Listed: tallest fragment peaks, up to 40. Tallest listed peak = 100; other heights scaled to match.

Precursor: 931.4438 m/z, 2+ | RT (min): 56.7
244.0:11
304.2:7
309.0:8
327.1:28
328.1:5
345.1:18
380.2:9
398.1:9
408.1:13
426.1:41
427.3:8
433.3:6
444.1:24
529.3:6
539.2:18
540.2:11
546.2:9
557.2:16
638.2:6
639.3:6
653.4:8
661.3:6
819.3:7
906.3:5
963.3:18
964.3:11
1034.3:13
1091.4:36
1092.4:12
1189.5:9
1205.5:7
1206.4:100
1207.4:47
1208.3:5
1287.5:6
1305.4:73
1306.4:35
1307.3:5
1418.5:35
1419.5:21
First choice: ENTVIVN[Deamidated]GAGSASDIEER
Conf.: 0.98
Alternative assignments: nothing close
PTMs: deamidation on N7 | Explained intensity: 88% | Bond coverage: 14 of 17 | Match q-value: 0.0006 | Protein match: Chaperonin GroEL (groEL, D6GT67) | Species: Filifactor alocis | Precursor neutral mass: 1860.873 Da
What each peak is: {"y12": 1206.4, "y13": 1305.4, "y12+i": 1207.4, "b4-H2O": 426.1, "y11": 1091.4, "y14": 1418.5, "y13+i": 1306.4, "b3-H2O": 327.1, "b4": 444.1, "y14+i": 1419.5, "b5-H2O": 539.2, "y9": 963.3, "b3": 345.1, "b5": 557.2, "y10": 1034.3, "y11+i": 1092.4, "b2": 244.0, "y9+i": 964.3, "y4": 546.2, "y12-NH3": 1189.5, "b4-H2O+i": 427.3, "y13²⁺": 653.4, "y7": 819.3, "y2": 304.2, "y13-H2O": 1287.5, "b6-H2O": 638.2, "y3": 433.3, "y5": 661.3, "y8": 906.3}

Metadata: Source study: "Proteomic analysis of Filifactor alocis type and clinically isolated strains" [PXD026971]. The sample material stems from Filifactor alocis. The study compares the whole proteomes of a Filifactor alocis reference strain and nine clinical oral isolates by label-free quantification, in triplicate cultures per strain. Strains carrying the RTX toxin gene ftxA are compared with strains lacking it. The sample: material: cells; medium: fastidious anaerobe agar; time: 3 days; extract: tryptic digest (PreOmics iST). Protease for the digest: trypsin. Precursors were fragmented using HCD; instrument: Orbitrap Fusion. Expect fragment mass errors of up to 0.5 m/z.